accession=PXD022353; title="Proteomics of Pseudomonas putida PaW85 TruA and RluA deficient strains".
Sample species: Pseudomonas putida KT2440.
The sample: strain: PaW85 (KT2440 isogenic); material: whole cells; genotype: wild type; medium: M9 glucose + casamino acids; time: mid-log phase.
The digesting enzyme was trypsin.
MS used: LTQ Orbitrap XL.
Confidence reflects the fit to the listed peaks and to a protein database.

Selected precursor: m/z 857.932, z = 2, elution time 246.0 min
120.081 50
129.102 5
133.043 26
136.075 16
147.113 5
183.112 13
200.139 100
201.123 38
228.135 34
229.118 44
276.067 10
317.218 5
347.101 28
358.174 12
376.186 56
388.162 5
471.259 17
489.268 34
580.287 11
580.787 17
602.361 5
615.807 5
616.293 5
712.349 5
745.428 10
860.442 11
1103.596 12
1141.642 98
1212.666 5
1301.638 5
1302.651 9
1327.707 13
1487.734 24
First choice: NLC(+57.02)DAPWIEWIAVK
Confidence: firm
Also possible: none
Formula: C80H119N19O21S; Theoretical neutral mass: 1713.8549 Da; Bond coverage: 7 of 13; Protein: Uncharacterized protein (PP_0020, Q88RV9); Precursor neutral mass: 1713.849 Da
Ions assigned:
120.081 50 unknown
129.102 5 y1-H2O
133.043 26 immonium C(cam)
136.075 16 unknown
147.113 5 y1
183.112 13 unknown
200.139 100 a2
201.123 38 unknown
228.135 34 b2
229.118 44 unknown
276.067 10 C(+57.02)D internal
317.218 5 y3
347.101 28 C(+57.02)DA internal
358.174 12 unknown
376.186 56 unknown
388.162 5 b3
471.259 17 unknown
489.268 34 unknown
580.287 11 unknown
580.787 17 unknown
602.361 5 unknown
615.807 5 unknown
616.293 5 unknown
712.349 5 PWIEW internal
745.428 10 y6
860.442 11 unknown
1103.596 12 unknown
1141.642 98 y9
1212.666 5 y10
1301.638 5 unknown
1302.651 9 unknown
1327.707 13 y11
1487.734 24 y12